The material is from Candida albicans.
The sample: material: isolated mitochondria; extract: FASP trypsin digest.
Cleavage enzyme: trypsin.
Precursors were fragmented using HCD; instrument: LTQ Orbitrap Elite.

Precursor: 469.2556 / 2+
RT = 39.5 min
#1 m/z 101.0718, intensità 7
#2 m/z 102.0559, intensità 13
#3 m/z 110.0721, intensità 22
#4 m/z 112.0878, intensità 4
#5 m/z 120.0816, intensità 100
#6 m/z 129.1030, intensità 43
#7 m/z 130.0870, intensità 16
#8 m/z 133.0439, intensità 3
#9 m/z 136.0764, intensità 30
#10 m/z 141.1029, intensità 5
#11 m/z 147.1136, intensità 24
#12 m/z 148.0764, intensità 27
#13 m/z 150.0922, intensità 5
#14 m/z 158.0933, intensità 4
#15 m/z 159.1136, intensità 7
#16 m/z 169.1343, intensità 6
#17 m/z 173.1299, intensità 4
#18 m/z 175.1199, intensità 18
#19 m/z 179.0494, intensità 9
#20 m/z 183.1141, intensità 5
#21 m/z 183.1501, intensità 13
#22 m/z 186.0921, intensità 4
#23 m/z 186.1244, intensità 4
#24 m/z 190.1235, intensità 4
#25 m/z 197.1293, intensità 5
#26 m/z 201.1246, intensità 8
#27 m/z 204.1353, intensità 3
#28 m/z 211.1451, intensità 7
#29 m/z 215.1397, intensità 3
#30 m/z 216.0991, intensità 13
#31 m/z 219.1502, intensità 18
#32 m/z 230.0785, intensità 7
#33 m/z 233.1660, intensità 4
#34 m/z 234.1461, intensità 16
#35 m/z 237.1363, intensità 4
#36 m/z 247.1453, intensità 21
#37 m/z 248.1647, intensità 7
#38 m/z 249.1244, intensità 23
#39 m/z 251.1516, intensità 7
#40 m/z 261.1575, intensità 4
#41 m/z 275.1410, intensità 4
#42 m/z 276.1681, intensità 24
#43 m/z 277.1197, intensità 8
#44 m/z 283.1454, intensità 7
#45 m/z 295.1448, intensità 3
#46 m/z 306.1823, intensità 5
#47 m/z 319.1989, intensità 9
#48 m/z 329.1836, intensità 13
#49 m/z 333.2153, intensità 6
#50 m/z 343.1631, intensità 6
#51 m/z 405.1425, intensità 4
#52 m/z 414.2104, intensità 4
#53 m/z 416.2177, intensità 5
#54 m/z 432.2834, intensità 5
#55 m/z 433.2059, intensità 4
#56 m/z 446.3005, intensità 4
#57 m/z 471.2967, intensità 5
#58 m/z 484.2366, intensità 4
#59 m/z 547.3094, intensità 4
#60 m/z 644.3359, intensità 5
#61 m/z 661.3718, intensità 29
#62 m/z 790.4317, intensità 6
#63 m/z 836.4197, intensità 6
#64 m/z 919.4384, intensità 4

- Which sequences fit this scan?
  FESQLVSK 98%

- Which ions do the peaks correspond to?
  {"101.0718": "imm Q", "102.0559": "imm E", "120.0816": "imm F", "129.1030": "y1-H2O", "130.0870": "y1-NH3", "147.1136": "y1", "215.1397": "y4-NH3++", "234.1461": "y2", "249.1244": "a2", "277.1197": "b2", "329.1836": "int(SQL)", "333.2153": "y3", "446.3005": "y4", "790.4317": "y7"}

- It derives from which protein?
  Mlp1p (MLP1, A0A1D8PL86), residues 871 to 878.

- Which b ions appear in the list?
  b2.

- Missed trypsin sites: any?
  No site was missed.